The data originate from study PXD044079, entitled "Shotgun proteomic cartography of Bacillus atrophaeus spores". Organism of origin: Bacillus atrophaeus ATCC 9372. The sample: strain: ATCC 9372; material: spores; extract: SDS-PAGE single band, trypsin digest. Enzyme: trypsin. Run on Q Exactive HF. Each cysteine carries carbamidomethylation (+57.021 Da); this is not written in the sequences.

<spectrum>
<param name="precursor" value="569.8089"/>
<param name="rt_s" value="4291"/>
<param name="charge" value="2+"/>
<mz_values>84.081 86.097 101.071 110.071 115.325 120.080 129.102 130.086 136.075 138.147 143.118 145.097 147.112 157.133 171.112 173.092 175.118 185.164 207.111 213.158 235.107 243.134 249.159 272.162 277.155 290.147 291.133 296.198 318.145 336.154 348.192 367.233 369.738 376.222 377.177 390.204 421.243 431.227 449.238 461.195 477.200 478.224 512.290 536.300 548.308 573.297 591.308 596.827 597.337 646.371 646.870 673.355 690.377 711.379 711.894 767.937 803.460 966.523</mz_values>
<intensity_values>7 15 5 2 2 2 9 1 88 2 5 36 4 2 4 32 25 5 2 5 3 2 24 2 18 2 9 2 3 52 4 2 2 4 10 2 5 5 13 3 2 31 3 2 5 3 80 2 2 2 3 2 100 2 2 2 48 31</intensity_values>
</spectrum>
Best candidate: TAYLVITSDR [99%]
PTMs: none
Formula: C50H83N13O17
Calculated monoisotopic mass: 1137.6030 Da
Intensity explained: 88%
Cleavages seen: 8 of 9
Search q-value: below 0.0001
Source protein: ATP synthase gamma chain (atpG, A0ABN3ZGM3)
Residues: 76-85
Organism: Bacillus atrophaeus
Observed mass: 1137.603 Da
Peak labels:
y1+	175.118
y2+	290.147
y3+	377.177
y4+	478.224
y5+	591.308
y6+	690.377
y7+	803.460
y8+	966.523
b2+	173.092
b3+	336.154
b4+	449.238
b5+	548.308
y4-NH3+	461.195
y5-H2O+	573.297
y6-NH3+	673.355
b3-H2O+	318.145
b4-H2O+	431.227
a2+	145.097
a4+	421.243
int. LV-CO	185.164
int. AY-CO	207.111
int. LV	213.158
int. AY	235.107
int. YL-CO	249.159
int. YL	277.155
int. AYL	348.192
int. YLV	376.222
immonium L/I	86.097
immonium Y	136.075